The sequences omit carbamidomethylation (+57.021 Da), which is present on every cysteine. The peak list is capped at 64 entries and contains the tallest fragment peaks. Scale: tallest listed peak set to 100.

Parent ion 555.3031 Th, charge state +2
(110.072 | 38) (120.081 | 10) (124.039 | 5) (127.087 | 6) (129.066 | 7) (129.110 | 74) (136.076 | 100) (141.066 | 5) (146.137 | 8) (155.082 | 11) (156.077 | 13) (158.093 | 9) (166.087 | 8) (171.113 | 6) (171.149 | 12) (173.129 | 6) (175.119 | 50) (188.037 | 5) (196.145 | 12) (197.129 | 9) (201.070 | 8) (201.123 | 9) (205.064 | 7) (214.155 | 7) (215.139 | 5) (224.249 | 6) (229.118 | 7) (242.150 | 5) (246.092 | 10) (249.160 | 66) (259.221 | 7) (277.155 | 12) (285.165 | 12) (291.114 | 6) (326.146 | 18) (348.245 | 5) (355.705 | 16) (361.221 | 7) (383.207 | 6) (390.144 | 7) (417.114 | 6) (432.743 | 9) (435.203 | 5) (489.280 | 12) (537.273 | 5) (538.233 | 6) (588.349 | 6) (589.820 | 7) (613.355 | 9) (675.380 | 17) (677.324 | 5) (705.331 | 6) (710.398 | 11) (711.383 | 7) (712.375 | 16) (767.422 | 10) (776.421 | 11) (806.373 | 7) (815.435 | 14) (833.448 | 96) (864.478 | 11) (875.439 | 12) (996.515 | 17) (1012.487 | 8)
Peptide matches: {"LYGTSVQSVR": "99%"}
Chemical formula: C48H80N14O16
Monoisotopic mass: 1108.5877 Da
Mass error: +3.6 ppm
Matched intensity: 45%
Peptide ends: one end was not made by the enzyme
Labelled peaks: imm(Y) 136.076 | y1-NH3+ 158.093 | y1+ 175.119 | a2+ 249.160 | b2+ 277.155 | y3+ 361.221 | y4+ 489.280 | y5+ 588.349 | y6+ 675.380 | y7+ 776.421 | y8-H2O+ 815.435 | y8+ 833.448 | y9+ 996.515

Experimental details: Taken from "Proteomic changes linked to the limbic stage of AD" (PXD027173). The sample derives from Homo sapiens. Recorded for this sample: material: brain tissue, entorhinal cortex; clinical group: Alzheimer's disease (Braak stage III-IV); extract: NAS-d3 chemical acetylation, unenriched peptides (global proteome and acetylome). Protein digestion was performed with trypsin. Which instrument and fragmentation? Q Exactive HF and HCD.